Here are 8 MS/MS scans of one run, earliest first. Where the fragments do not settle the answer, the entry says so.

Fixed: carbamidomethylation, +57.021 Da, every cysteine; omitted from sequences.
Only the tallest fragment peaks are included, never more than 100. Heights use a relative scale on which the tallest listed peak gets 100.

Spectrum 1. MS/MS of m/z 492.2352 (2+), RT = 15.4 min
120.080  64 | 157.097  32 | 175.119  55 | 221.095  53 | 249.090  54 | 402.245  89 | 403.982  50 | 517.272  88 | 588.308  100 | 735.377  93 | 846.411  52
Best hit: M(ox)TFAN(deam)GAVR
Match probability: 99%
Elemental formula: C41H66N12O14S | Order taken from the database: M1-T2, G6-V8
Fragment annotation: imm. F 120.080, y1 175.119, a2 221.095, b2 249.090, y4 402.245, y5 517.272, y6 588.308, y7 735.377

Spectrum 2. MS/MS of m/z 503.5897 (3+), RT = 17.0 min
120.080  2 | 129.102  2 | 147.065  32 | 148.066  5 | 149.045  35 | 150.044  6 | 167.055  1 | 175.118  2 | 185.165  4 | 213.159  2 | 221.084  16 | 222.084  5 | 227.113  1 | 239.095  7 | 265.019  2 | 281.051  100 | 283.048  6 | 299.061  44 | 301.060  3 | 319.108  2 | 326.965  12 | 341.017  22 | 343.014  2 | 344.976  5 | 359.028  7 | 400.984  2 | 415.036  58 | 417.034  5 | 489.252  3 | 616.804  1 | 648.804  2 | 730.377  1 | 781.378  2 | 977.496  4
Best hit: IVGGGM(ox)PVGCFGGKR picked at isotope +1
Match probability: 55%
Fragment annotation: imm. F 120.080, y1 175.118, a2 185.165, b2 213.159, y9++ 489.252, y7 781.378, y9 977.496

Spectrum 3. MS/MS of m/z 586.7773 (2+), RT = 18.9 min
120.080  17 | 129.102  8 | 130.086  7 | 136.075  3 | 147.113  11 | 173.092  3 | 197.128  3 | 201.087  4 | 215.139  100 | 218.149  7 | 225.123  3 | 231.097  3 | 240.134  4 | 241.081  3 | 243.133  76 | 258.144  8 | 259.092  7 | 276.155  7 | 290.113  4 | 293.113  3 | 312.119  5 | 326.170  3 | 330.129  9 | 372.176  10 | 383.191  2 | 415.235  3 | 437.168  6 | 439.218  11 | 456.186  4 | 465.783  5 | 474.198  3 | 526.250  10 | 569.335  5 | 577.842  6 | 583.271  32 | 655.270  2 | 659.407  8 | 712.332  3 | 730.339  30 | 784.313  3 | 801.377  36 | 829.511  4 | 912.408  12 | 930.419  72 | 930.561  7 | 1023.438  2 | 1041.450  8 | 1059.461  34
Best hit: no peptide assigned

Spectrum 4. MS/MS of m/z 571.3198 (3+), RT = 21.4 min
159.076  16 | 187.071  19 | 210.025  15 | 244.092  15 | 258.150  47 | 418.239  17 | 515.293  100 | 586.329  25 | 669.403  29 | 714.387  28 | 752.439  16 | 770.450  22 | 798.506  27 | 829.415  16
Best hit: TRINALTLDQAPAASR(me)
Match probability: 35%
Fragment annotation: int(AS) 159.076, int(DQ) 244.092, y5++ 258.150, y4 418.239, y5 515.293, y6 586.329, b6 669.403, y7 714.387, b7-H2O 752.439, b7 770.450, y8 829.415

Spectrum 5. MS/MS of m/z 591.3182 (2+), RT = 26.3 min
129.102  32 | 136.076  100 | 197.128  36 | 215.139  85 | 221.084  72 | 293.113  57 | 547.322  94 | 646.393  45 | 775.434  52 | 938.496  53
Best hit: ELYEVPVGFK picked at isotope +1
Match probability: 90%
Elemental formula: C57H85N11O16 | Order taken from the database: E1-L2, P6-K10
Fragment annotation: y1-H2O 129.102, imm. Y 136.076, int(VP) 197.128, a2 215.139, int(YE) 293.113, y5 547.322, y6 646.393, y7 775.434, y8 938.496

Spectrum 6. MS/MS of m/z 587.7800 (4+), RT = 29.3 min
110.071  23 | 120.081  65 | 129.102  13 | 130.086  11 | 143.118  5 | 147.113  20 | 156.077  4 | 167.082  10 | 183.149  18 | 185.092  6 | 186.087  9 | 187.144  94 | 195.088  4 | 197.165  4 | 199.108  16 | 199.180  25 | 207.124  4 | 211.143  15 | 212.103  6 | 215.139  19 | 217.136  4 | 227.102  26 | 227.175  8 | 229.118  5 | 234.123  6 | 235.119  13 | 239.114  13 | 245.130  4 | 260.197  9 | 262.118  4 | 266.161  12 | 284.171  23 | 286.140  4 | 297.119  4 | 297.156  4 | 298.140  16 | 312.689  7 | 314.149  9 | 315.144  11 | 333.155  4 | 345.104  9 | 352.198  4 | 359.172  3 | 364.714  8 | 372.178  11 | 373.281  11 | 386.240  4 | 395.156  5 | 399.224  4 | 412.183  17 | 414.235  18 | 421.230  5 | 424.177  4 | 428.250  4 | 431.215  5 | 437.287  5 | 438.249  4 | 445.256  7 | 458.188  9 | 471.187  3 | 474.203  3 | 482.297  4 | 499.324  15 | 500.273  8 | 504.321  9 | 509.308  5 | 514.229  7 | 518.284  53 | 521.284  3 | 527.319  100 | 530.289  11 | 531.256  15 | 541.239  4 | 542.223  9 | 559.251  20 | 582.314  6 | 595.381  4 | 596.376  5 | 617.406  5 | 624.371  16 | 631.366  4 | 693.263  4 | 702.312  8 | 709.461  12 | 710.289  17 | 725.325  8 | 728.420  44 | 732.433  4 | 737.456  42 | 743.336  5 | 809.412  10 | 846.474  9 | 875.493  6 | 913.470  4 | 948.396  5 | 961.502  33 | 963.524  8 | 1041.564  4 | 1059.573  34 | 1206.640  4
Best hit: unassigned

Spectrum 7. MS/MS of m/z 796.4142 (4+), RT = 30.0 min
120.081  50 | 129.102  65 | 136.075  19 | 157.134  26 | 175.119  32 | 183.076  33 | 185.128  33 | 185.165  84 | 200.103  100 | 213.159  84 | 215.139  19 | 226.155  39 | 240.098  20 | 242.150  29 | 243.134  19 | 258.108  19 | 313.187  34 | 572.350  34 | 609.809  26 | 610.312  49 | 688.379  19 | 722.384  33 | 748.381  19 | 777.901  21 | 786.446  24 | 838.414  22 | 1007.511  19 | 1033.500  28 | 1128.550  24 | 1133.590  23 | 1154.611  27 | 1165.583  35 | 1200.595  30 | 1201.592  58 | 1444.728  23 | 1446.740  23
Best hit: VLAQLEQASDLFSHAQPKPM(ox)TSVDILGGGR picked at isotope +1
Match probability: 90%
Elemental formula: C138H225N39O45S | Order taken from the database: V1-L2, A3-Q7, A8-L11, F12-Q16, P17-K18, P19-S22, V23-D24, I25-G29
Fragment annotation: imm. F 120.081, y1 175.119, a2 185.165, b2 213.159, int(LAQ) 313.187, y6 572.350, y12++ 609.809, y12++ isotope 610.312, y14++ 722.384, y15-NH3++ 777.901, y8 786.446, y19++ 1007.511, y12-CH4SO 1154.611, y23++ 1200.595, y12-NH3 1201.592

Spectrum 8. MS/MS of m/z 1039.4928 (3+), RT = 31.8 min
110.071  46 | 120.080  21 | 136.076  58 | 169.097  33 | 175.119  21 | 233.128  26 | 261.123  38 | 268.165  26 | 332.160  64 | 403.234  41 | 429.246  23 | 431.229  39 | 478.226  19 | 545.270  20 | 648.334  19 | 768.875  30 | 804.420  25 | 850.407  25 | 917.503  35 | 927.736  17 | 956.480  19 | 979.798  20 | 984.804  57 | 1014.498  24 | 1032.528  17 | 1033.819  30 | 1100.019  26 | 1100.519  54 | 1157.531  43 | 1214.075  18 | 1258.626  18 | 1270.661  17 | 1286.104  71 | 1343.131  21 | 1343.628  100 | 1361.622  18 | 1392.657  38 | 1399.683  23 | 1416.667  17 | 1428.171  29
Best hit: YPAVNASIDGDDIVYHGFYDIGVAVSSDR picked at isotope +1
Match probability: 60%
Fragment annotation: imm. H 110.071, imm. F 120.080, imm. Y 136.076, y1 175.119, a2 233.128, b2 261.123, int(PAV) 268.165, b3 332.160, a4 403.234, b4 431.229, b5 545.270, y28+++ 984.804, y24++ 1286.104, y25++ 1343.131, y25++ isotope 1343.628, y26++ 1392.657, y27++ 1428.171

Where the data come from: Sample conditions: material: biological traces on historical clothing; extract: SDS-PAGE single band, trypsin digest. Digestion: trypsin. Mass spectrometer used: Orbitrap Astral.